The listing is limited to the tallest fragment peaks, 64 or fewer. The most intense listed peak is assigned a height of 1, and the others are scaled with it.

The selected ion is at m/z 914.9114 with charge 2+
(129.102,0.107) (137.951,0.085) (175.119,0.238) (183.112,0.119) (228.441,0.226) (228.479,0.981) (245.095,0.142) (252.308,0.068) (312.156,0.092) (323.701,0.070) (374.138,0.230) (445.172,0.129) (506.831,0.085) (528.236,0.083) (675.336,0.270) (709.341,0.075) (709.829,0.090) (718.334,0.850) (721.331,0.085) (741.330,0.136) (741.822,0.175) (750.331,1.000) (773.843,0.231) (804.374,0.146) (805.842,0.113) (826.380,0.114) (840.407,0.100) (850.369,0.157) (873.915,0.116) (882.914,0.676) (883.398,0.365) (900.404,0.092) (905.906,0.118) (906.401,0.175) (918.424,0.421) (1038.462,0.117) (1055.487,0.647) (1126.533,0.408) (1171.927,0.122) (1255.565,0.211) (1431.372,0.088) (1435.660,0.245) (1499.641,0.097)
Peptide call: ISEPM(ox)EAHNEGSNLER
Estimated probability: 99%
Lower-ranked matches: none close
Chemical formula: C73H117N23O30S; Precursor mass error: +1.4 ppm; Explained intensity: 68%; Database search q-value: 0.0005; Organism: Homo sapiens; Measured neutral mass: 1827.808 Da; Order not fixed by the main ion series: I1-E3, P4-M5, G11-E15
Assignments: y1 (175.12), y6 (675.34), y7 (804.37), y8 (918.42), y9 (1055.49), y10 (1126.53), y11 (1255.57), y13 (1499.64), y13^2 (750.33), y8-18 (900.40), y9-17 (1038.46), y13-64 (1435.66), y13-64^2 (718.33), y13-18^2 (741.33), y13-17^2 (741.82), y14-18^2 (805.84), b2-18 (183.11), b3-18 (312.16), precursor-64^2 (882.91), precursor-18^2 (905.91), precursor-17^2 (906.40), PM(ox) internal (245.10), EPM(ox) internal (374.14), PM(ox)EA internal (445.17)

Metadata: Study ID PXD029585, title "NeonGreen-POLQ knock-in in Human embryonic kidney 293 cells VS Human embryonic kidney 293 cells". Sample from Homo sapiens. The peptides come from proteins digested with trypsin. Run on Orbitrap Exploris 480, fragmented with HCD.